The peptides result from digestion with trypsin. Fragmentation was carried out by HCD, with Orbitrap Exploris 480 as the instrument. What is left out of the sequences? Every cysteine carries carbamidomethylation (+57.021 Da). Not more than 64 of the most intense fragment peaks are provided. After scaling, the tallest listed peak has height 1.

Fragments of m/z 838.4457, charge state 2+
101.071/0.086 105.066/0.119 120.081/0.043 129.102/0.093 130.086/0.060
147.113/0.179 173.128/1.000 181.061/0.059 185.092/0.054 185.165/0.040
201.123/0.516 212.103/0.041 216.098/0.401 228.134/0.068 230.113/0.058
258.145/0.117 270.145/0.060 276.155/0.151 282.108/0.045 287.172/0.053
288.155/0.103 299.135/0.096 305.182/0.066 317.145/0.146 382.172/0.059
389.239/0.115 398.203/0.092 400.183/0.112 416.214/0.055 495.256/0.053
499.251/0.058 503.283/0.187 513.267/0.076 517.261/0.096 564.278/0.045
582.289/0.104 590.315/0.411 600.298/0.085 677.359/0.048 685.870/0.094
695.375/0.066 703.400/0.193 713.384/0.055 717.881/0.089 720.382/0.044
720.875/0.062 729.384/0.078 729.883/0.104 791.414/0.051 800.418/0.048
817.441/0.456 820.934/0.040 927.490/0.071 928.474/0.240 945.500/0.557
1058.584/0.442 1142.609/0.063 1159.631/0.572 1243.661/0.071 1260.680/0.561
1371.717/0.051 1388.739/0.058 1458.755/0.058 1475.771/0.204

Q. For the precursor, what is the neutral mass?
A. 1674.877 Da, calculated as (m/z − 1.00728) × 2.

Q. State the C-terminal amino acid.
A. Lysine, i.e. K.

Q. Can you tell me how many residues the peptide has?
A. 15 residues long.

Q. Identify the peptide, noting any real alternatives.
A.
  SISQTTLQNLSNLEK - 0.99

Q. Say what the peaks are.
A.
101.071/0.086[immonium Q] 105.066/0.119[n/a] 120.081/0.043[n/a] 129.102/0.093[y1-18] 130.086/0.060[y1-17]
147.113/0.179[y1] 173.128/1.000[a2] 181.061/0.059[n/a] 185.092/0.054[n/a] 185.165/0.040[n/a]
201.123/0.516[b2] 212.103/0.041[int QT-18] 216.098/0.401[int SQ] 228.134/0.068[int NL] 230.113/0.058[int QT]
258.145/0.117[y2-18] 270.145/0.060[b3-18] 276.155/0.151[y2] 282.108/0.045[n/a] 287.172/0.053[n/a]
288.155/0.103[b3] 299.135/0.096[int SQT-18] 305.182/0.066[n/a] 317.145/0.146[int SQT] 382.172/0.059[n/a]
389.239/0.115[y3] 398.203/0.092[b4-18] 400.183/0.112[n/a] 416.214/0.055[b4] 495.256/0.053[n/a]
499.251/0.058[b5-18] 503.283/0.187[y4] 513.267/0.076[n/a] 517.261/0.096[b5] 564.278/0.045[n/a]
582.289/0.104[n/a] 590.315/0.411[y5] 600.298/0.085[b6-18] 677.359/0.048[n/a] 685.870/0.094[y12-18^2]
695.375/0.066[n/a] 703.400/0.193[y6] 713.384/0.055[b7-18] 717.881/0.089[n/a] 720.382/0.044[n/a]
720.875/0.062[n/a] 729.384/0.078[y13-18^2] 729.883/0.104[y13-18^2 isotope] 791.414/0.051[n/a] 800.418/0.048[y7-17]
817.441/0.456[y7] 820.934/0.040[n/a] 927.490/0.071[y8-18] 928.474/0.240[y8-17] 945.500/0.557[y8]
1058.584/0.442[y9] 1142.609/0.063[y10-17] 1159.631/0.572[y10] 1243.661/0.071[y11-17] 1260.680/0.561[y11]
1371.717/0.051[y12-17] 1388.739/0.058[y12] 1458.755/0.058[y13-17] 1475.771/0.204[y13]